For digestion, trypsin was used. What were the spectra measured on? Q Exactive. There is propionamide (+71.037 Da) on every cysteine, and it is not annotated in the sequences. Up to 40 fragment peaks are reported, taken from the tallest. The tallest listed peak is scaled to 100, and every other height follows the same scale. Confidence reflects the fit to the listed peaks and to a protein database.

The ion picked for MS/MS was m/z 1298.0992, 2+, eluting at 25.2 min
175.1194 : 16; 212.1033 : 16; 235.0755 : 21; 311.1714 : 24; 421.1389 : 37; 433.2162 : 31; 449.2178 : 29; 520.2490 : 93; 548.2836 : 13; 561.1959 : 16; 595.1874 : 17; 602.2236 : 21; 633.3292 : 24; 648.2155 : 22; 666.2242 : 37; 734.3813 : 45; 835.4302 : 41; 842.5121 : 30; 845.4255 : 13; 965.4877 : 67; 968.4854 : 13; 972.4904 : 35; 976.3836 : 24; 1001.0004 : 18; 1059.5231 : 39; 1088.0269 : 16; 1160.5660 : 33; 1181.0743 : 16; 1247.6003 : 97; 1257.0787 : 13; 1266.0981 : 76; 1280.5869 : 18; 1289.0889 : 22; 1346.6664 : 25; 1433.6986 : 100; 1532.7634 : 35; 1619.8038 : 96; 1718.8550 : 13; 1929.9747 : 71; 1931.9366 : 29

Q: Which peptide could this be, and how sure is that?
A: M(ox)SGECAPNVSVSVSTSHTTISGGGSR 99%

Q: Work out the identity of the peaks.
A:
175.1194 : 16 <y1>; 212.1033 : 16 <internal PN>; 235.0755 : 21 <b2>; 311.1714 : 24 <internal PNV>; 421.1389 : 37 <b4>; 433.2162 : 31 <y5>; 449.2178 : 29 <unknown>; 520.2490 : 93 <y6>; 548.2836 : 13 <unknown>; 561.1959 : 16 <unknown>; 595.1874 : 17 <b5>; 602.2236 : 21 <b6-64>; 633.3292 : 24 <y7>; 648.2155 : 22 <b6-18>; 666.2242 : 37 <b6>; 734.3813 : 45 <y8>; 835.4302 : 41 <y9>; 842.5121 : 30 <unknown>; 845.4255 : 13 <unknown>; 965.4877 : 67 <y20^2>; 968.4854 : 13 <unknown>; 972.4904 : 35 <y10>; 976.3836 : 24 <b9>; 1001.0004 : 18 <y21^2>; 1059.5231 : 39 <y11>; 1088.0269 : 16 <y22^2>; 1160.5660 : 33 <y12>; 1181.0743 : 16 <y24^2>; 1247.6003 : 97 <y13>; 1257.0787 : 13 <unknown>; 1266.0981 : 76 <prec-64^2>; 1280.5869 : 18 <unknown>; 1289.0889 : 22 <prec-18^2>; 1346.6664 : 25 <y14>; 1433.6986 : 100 <y15>; 1532.7634 : 35 <y16>; 1619.8038 : 96 <y17>; 1718.8550 : 13 <y18>; 1929.9747 : 71 <y20>; 1931.9366 : 29 <unknown>

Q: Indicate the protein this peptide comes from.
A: Keratin, type II cytoskeletal 1 (KRT1, P04264, Homo sapiens), residues 493 to 518.

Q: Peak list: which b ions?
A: b2, b4, b5, b6 and b9.